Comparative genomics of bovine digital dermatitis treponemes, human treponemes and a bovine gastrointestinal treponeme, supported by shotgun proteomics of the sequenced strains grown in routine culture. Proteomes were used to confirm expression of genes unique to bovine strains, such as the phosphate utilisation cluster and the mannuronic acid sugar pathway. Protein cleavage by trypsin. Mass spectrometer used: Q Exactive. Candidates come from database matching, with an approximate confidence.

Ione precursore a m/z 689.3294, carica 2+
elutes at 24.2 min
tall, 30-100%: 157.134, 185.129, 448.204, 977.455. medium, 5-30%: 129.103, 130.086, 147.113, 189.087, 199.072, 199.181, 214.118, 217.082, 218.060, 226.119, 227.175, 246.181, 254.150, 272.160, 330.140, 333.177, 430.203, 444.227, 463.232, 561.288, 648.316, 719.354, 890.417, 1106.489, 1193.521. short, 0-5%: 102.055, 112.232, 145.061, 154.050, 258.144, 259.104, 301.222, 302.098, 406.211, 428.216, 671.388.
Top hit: ALSESGNASIN[Deamidated]GEK (almost certain)
Elemental formula: C55H92N16O25; Precursor mass error: +1.7 ppm; Intensity explained: 83%; Order taken from the database: A1-L2, G6-N7, G12-E13
Peak annotations:
y1	147.11
y3	333.18
y4	448.20
y5	561.29
y6	648.32
y7	719.35
y9	890.42
y10	977.46
y11	1106.49
y12	1193.52
b2	185.13
b3	272.16
y1-H2O	129.10
y1-NH3	130.09
y2-H2O	258.14
b3-H2O	254.15
a2	157.13
int. SG	145.06
int. SE-CO	189.09
int. SE-H2O	199.07
int. SE	217.08
int. SGN	259.10
int. N[Deamidated]GE	302.10
int. SGNA	330.14
immonium E	102.06